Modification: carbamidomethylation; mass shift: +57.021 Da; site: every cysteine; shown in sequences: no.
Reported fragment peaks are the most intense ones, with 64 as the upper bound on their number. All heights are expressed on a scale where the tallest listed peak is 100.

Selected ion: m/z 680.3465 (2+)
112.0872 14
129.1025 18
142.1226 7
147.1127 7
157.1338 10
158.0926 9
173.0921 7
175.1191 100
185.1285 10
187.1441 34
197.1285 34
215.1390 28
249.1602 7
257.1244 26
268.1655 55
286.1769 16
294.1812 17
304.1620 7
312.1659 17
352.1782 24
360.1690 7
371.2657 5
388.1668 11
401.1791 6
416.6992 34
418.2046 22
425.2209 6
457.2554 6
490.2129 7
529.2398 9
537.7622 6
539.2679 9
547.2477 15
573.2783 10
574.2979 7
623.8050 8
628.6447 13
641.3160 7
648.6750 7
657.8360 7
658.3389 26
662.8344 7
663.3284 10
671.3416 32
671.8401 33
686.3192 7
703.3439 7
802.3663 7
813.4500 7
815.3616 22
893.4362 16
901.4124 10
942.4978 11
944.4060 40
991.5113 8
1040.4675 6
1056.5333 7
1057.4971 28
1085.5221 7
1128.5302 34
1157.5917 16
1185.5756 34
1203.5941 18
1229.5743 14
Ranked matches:
1) LTALEERENER (99%)
Theoretical neutral mass: 1358.6790 Da; Precursor mass error: -0.4 ppm; Bond coverage: 9 of 10; Protein: Spectrin beta chain (Sptbn2, Q68FG2); Protein's organism: Mus musculus; Measured neutral mass: 1358.678 Da; Stretches of unproven order: L4-E5
Peak assignments:
112.0872 14 Imm-R-NH3
129.1025 18 unassigned
142.1226 7 unassigned
147.1127 7 unassigned
157.1338 10 int(AL-CO)
158.0926 9 y1-NH3
173.0921 7 int(TA)
175.1191 100 y1
185.1285 10 int(AL)
187.1441 34 a2
197.1285 34 b2-H2O
215.1390 28 b2
249.1602 7 unassigned
257.1244 26 unassigned
268.1655 55 b3-H2O
286.1769 16 b3
294.1812 17 unassigned
304.1620 7 y2
312.1659 17 unassigned
352.1782 24 y5^2
360.1690 7 unassigned
371.2657 5 unassigned
388.1668 11 unassigned
401.1791 6 y3-NH3
416.6992 34 y6^2
418.2046 22 y3
425.2209 6 unassigned
457.2554 6 unassigned
490.2129 7 unassigned
529.2398 9 y4-H2O
537.7622 6 y8^2
539.2679 9 unassigned
547.2477 15 y4
573.2783 10 y9^2
574.2979 7 unassigned
623.8050 8 y10^2
628.6447 13 unassigned
641.3160 7 unassigned
648.6750 7 unassigned
657.8360 7 unassigned
658.3389 26 unassigned
662.8344 7 unassigned
663.3284 10 unassigned
671.3416 32 parent-H2O^2
671.8401 33 parent-NH3^2
686.3192 7 y5-NH3
703.3439 7 y5
802.3663 7 unassigned
813.4500 7 b7
815.3616 22 y6-NH3
893.4362 16 unassigned
901.4124 10 unassigned
942.4978 11 b8
944.4060 40 y7-NH3
991.5113 8 unassigned
1040.4675 6 unassigned
1056.5333 7 b9
1057.4971 28 y8-NH3
1085.5221 7 unassigned
1128.5302 34 y9-NH3
1157.5917 16 unassigned
1185.5756 34 b10
1203.5941 18 unassigned
1229.5743 14 y10-NH3

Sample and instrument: The sample is from Mus musculus. Recorded for this sample: material: whole brain lysate immunoprecipitate; treatment: anti-Gαo IP, GTPγS; dose: 100 µM nucleotide; extract: gel plug in-gel tryptic digest. Digestion enzyme: trypsin. Acquired on Q Exactive Plus with HCD.